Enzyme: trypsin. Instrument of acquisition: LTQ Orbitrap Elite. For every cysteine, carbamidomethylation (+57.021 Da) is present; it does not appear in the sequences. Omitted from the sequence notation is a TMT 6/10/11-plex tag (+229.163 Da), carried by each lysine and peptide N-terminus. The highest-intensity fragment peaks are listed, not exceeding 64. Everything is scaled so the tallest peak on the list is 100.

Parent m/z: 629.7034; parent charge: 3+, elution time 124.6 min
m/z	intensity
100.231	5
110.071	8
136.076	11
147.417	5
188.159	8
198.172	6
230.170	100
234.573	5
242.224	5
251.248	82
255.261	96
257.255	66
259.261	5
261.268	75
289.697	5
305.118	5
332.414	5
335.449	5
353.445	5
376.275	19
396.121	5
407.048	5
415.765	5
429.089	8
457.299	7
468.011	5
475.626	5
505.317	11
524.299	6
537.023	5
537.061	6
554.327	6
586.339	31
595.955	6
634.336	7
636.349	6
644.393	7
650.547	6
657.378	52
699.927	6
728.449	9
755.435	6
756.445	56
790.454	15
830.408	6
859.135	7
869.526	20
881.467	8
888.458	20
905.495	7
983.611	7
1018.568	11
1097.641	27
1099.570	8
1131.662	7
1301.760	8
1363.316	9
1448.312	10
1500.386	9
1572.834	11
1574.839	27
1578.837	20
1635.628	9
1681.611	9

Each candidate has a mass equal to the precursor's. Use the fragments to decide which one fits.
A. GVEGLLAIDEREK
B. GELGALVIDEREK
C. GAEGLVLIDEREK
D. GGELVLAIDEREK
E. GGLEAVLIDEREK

Candidate E.

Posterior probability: 99%
Marked peaks:
230.170	intact tag
756.445	b6
657.378	b5
586.339	b4
1097.641	b9
888.458	y5-NH3
869.526	b7
376.275	y1
790.454	y4
1018.568	y6
505.317	y2
728.449	a6
1301.760	y9
457.299	b3
1131.662	y7
644.393	y3-NH3
905.495	y5